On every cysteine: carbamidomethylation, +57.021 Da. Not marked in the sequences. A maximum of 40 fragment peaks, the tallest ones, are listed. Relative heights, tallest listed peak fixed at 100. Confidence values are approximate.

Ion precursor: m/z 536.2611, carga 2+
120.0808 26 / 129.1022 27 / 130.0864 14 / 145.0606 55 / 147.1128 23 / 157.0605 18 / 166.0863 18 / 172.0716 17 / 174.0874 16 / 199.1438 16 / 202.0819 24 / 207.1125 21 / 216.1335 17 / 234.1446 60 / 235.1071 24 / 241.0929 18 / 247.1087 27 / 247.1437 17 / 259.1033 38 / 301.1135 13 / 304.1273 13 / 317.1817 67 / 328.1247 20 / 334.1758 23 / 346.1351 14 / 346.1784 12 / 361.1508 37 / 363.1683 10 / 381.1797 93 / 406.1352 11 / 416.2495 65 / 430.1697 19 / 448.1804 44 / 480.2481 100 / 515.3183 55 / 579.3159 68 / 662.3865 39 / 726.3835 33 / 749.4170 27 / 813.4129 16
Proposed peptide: SGNSFVVM[+15.9949]SK (confidence 99%)
Elemental formula: C45H74N12O16S; Theoretical neutral mass: 1070.5066 Da; Precursor mass error: +0.9 ppm; Explained intensity: 86%; Bonds covered: 8 of 9; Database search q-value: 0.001; Residues whose order the peaks leave open: S1-G2
Peak labels: 480.2481 y4, 381.1797 y3, 579.3159 y5, 317.1817 y3-CH4SO, 416.2495 y4-CH4SO, 234.1446 y2, 145.0606 b2, 515.3183 y5-CH4SO, 662.3865 y6-CH4SO, 259.1033 b3, 726.3835 y6, 749.4170 y7-CH4SO, 247.1087 int(VM[+15.9949]), 129.1022 y1-H2O, 120.0808 imm F, 202.0819 int(NS), 235.1071 int(SF), 147.1128 y1, 334.1758 int(SFV), 207.1125 int(SF-CO), 328.1247 b4-H2O, 241.0929 b3-H2O, 216.1335 y2-H2O, 247.1437 int(FV), 172.0716 int(GN), 813.4129 y7, 174.0874 int(NS-CO), 199.1438 int(VV), 346.1351 b4, 130.0864 y1-NH3, 346.1784 int(VVM[+15.9949]), 363.1683 y3-H2O

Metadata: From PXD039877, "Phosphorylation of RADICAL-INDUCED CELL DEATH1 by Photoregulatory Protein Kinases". Species sampled: Arabidopsis thaliana. Sample conditions: material: recombinant GST-RCD1 protein; treatment: in vitro kinase assay with GST-PPK4; extract: TiO2 phosphopeptide enrichment. The digestion used trypsin. Spectra were acquired by HCD fragmentation; the instrument was Q Exactive HF.